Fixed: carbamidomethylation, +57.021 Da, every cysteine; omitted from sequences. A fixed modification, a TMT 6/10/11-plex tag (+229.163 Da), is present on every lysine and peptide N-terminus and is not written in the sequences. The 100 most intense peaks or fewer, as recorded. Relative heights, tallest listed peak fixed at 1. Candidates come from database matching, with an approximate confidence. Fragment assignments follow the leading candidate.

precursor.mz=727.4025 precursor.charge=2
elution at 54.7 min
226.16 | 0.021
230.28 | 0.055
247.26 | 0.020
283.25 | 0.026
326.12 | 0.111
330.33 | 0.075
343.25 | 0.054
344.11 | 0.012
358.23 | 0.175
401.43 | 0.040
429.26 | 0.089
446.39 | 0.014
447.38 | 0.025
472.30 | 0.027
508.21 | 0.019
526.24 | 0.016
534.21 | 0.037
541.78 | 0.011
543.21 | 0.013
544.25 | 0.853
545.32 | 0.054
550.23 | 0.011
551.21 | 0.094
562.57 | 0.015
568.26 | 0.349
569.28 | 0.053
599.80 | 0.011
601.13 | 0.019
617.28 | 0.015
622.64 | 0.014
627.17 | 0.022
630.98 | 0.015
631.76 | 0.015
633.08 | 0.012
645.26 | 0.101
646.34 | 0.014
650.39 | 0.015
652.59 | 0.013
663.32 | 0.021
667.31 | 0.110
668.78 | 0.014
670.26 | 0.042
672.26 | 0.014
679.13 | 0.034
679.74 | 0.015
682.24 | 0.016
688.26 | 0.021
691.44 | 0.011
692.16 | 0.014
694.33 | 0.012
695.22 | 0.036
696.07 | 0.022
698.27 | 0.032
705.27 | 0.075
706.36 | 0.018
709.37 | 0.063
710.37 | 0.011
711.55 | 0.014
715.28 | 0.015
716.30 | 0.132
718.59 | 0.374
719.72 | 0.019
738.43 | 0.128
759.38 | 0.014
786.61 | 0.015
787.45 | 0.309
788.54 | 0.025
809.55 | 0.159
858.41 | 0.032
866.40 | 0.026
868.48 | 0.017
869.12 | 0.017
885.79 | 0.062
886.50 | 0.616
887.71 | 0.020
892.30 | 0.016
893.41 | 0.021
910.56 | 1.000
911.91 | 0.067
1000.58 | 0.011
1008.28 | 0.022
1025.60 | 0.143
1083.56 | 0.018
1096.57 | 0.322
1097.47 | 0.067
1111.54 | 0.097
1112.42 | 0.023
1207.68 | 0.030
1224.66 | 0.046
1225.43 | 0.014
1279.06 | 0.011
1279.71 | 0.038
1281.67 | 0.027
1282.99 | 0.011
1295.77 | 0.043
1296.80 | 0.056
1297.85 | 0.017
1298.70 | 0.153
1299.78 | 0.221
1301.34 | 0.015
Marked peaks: 343.25 y3, 568.26 y5, 667.31 y6, 738.43 y7, 809.55 y8, 910.56 y9, 1025.60 y10, 1096.57 y11, 358.23 b1, 429.26 b2, 544.25 b3, 645.26 b4, 716.30 b5, 787.45 b6, 886.50 b7, 1111.54 b9, 1279.71 b11, 326.12 y3-NH3, 551.21 y5-NH3, 893.41 y9-NH3, 698.27 b5-H2O, 330.33 a1, 401.43 a2, 688.26 a5, 858.41 a7, 718.59 parent-H2O++, 545.32 b3 isotope, 569.28 y5 isotope, 646.34 b4 isotope, 788.54 b6 isotope, 1097.47 y11 isotope, 1112.42 b9 isotope
Candidate: QADTAAVPQPAR
Match confidence: very strong
Modifications: only the fixed ones; Chemical formula: C59[13C]4H105N18[15N]O20; Precursor mass error: +1.1 ppm; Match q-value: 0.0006; Species: Paratrimastix pyriformis; Precursor neutral mass: 1452.790 Da; Peptide ends: one end was not made by the enzyme; Order taken from the database: P8-Q9, P10-A11

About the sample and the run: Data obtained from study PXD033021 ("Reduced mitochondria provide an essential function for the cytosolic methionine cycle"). Taxon: Paratrimastix pyriformis. The sample: material: cells; tmt channels: differential centrifugation subcellular fractions (LOPIT). Proteolytic enzyme: trypsin. MS instrument: Orbitrap Fusion | fragmentation: CID. Low-resolution MS/MS; allow 0.5 m/z on fragment masses.